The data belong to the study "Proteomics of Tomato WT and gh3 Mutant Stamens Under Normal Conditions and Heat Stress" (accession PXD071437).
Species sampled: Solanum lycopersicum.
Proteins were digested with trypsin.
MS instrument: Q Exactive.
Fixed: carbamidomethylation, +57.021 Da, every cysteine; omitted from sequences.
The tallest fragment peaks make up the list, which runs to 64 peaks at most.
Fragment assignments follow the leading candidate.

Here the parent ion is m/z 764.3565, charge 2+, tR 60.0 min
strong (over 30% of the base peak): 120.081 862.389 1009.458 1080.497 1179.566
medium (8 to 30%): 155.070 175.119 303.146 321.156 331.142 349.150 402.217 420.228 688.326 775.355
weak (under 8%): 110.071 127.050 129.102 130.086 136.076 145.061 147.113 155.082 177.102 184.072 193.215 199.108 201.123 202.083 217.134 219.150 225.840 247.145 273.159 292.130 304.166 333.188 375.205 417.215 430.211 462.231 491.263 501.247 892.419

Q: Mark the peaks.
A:
| m/z | ion |
|---|---|
| 175.119 | y1 +R |
| 333.188 | y3 +AS |
| 462.231 | y4 +E |
| 688.326 | y6 +PE |
| 775.355 | y7 +S |
| 862.389 | y8 +S |
| 1009.458 | y9 +F |
| 1080.497 | y10 +A |
| 1179.566 | y11 +V |
| 145.061 | b2 +GS |
| 202.083 | b3 +G |
| 349.150 | b4 +F |
| 127.050 | b2-H2O |
| 184.072 | b3-H2O |
| 331.142 | b4-H2O |
| 430.211 | b5-H2O |
| 501.247 | b6-H2O |
| 321.156 | a4 |
| 219.150 | int. FV-CO |
| 247.145 | int. FV |
| 292.130 | int. SGF |
| 304.166 | int. GFV |
| 375.205 | int. GFVA |
| 120.081 | F immonium |

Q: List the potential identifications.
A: GSGFVAFSSPEEASR (high, 99%)

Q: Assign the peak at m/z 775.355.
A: The identity of the m/z 775.355 peak is y7: the last 7 residues (SPEEASR), charge 1+.

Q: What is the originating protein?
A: Polyadenylate-binding protein (LOC101258105, A0A3Q7FCR4), residues 344 to 358.

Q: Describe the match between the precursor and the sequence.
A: Referenced to the computed m/z of 764.3573, the error is -1.1 ppm.

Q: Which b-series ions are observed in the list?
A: b2, b3 and b4.